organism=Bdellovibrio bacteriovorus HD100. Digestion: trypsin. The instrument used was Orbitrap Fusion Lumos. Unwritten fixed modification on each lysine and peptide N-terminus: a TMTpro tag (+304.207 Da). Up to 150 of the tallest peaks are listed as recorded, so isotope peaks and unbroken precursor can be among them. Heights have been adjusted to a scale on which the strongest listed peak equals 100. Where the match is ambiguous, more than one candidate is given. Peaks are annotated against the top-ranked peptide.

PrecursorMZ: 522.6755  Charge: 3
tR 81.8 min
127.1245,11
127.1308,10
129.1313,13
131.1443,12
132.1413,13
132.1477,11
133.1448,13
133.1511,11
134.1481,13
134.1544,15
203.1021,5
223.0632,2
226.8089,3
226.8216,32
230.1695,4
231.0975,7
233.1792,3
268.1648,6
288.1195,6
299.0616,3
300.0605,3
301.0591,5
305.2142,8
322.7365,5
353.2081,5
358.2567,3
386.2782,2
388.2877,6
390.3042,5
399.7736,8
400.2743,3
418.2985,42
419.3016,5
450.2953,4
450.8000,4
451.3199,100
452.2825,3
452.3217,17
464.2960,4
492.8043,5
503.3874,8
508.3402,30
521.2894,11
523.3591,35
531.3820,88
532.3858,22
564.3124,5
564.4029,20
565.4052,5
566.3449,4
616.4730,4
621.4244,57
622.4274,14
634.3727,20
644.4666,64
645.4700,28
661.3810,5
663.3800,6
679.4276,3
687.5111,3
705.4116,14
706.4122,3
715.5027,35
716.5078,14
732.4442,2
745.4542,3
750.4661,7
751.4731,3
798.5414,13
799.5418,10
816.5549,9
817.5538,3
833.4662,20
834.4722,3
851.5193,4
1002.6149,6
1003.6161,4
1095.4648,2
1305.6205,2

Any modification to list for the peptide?
None.

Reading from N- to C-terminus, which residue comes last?
Residue: lysine (K).

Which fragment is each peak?
ion	m/z
y_1+	451.3199
y_2+	564.4029
y_3+	621.4244
y_4+	750.4661
y_5+	851.5193
b_1+	418.2985
b_2+	531.3820
b_3+	644.4666
b_4+	715.5027
b_5+	816.5549
b_7+	1002.6149
y_8-NH3++	566.3449
b_5-H2O+	798.5414
a_1+	390.3042
a_2+	503.3874
a_3+	616.4730
a_4+	687.5111
int TE-CO	203.1021
int TE	231.0975
int TEG	288.1195
whole tag	305.2142
tag reporter	127.1245
tag reporter	127.1308
tag reporter	129.1313
tag reporter	131.1443
tag reporter	132.1413
tag reporter	132.1477
tag reporter	133.1448
tag reporter	133.1511
tag reporter	134.1481
tag reporter	134.1544
b_1+ 13C	419.3016
y_1+ 13C	452.3217
b_2+ 13C	532.3858
y_2+ 13C	565.4052
y_3+ 13C	622.4274
b_3+ 13C	645.4700
b_4+ 13C	716.5078
y_4+ 13C	751.4731
b_5-H2O+ 13C	799.5418
b_5+ 13C	817.5538
b_7+ 13C	1003.6161

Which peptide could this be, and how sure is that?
{"LILATEGLK": "99%"}

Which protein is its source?
SigmaB regulation protein RsbU (B9G79_15580, A0A1Z3NBN1), residues 221 to 229.

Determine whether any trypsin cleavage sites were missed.
Missed sites: 0.

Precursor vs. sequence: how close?
Theoretical m/z 522.6756; mass error -0.2 ppm.

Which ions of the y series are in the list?
y1, y2, y3, y4 and y5.